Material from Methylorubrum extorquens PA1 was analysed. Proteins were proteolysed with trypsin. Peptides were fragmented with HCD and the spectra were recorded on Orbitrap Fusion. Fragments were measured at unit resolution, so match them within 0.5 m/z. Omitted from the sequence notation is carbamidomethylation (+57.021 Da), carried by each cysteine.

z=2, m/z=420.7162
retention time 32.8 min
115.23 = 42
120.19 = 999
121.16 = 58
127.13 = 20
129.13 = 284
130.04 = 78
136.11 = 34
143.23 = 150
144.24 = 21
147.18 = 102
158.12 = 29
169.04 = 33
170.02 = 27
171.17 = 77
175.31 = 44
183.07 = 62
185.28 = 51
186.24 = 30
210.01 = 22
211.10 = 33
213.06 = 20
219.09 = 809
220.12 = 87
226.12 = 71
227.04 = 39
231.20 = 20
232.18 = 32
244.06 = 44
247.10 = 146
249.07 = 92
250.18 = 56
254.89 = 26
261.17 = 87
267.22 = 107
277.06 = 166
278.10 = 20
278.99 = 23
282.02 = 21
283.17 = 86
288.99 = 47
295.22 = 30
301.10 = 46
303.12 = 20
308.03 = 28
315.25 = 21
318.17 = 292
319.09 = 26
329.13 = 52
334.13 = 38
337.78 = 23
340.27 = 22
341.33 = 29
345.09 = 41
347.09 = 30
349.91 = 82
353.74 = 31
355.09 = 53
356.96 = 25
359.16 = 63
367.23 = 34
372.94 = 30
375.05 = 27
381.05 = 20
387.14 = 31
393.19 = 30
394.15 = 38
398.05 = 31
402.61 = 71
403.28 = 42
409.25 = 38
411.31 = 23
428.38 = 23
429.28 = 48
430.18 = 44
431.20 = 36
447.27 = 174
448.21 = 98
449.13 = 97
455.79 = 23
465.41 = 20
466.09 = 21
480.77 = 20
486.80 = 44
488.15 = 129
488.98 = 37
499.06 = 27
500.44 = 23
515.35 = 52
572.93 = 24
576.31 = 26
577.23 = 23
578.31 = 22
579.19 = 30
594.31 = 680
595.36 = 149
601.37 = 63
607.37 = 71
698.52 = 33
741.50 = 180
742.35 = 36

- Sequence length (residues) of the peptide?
  Number of residues: 7.

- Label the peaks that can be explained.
  147.18 -> y1, 261.17 -> y2, 318.17 -> y3, 447.27 -> y4, 594.31 -> y5, 741.50 -> y6, 247.10 -> b2, 394.15 -> b3, 129.13 -> y1-H2O, 429.28 -> y4-H2O, 576.31 -> y5-H2O, 219.09 -> a2, 120.19 -> F immonium, 595.36 -> y5 iso1, 742.35 -> y6 iso1

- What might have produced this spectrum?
  VFFEGNK (99%)

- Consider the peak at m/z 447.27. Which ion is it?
  The ion observed at m/z 447.27 is y4. It represents the last 4 residues (EGNK), charge 1+.

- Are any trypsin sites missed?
  No site was missed.